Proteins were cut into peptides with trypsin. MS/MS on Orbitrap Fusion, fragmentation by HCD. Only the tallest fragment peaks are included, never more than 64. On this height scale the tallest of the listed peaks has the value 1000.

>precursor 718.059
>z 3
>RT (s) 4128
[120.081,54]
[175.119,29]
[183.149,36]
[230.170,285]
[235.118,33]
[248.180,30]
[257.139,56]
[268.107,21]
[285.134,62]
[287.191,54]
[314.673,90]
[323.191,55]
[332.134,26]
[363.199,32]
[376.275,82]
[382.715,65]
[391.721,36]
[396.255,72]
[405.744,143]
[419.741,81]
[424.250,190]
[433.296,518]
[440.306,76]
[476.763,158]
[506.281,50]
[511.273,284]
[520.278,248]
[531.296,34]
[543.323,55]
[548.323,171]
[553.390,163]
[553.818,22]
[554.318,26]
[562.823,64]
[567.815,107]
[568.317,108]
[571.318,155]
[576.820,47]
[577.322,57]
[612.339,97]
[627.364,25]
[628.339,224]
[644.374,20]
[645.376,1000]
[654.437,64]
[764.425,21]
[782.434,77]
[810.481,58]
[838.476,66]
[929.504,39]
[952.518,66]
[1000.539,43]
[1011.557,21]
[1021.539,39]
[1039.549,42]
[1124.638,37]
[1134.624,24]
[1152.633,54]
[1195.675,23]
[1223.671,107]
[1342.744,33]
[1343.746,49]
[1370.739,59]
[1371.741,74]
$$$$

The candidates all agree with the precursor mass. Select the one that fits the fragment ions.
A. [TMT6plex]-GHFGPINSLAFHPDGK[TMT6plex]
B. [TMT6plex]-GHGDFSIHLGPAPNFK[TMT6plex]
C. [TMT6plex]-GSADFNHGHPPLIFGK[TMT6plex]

Candidate A.

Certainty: firm
What each peak is:
  645.376 y4
  433.296 y2
  230.170 whole tag
  511.273 b8-18(2+)
  520.278 b8(2+)
  628.339 b4
  424.250 b2
  548.323 y3
  476.763 b7(2+)
  571.318 b3
  568.317 b9-18(2+) 13C
  567.815 b9-18(2+)
  1223.671 b10
  612.339 b10(2+)
  314.673 b4(2+)
  376.275 y1
  419.741 b6(2+)
  782.434 y5
  1371.741 b11 13C
  396.255 a2
  838.476 b6
  952.518 b7
  382.715 y5-18(2+)
  285.134 int HF
  1370.739 b11
  810.481 a6
  577.322 b9(2+) 13C
  257.139 int HF-28
  323.191 y4(2+)
  543.323 a3
  1152.633 b9
  287.191 b1
  120.081 Imm-F
  1343.746 a11 13C
  576.820 b9(2+)
  1000.539 y7
  1039.549 b8
  1021.539 b8-18
  929.504 y6
  1124.638 a9
  391.721 y5(2+)
  531.296 y3-17
  235.118 int HP
  1342.744 a11
  363.199 b5(2+)
  627.364 y4-18
  1134.624 b9-18
  1195.675 a10
  1011.557 a8
  764.425 y5-18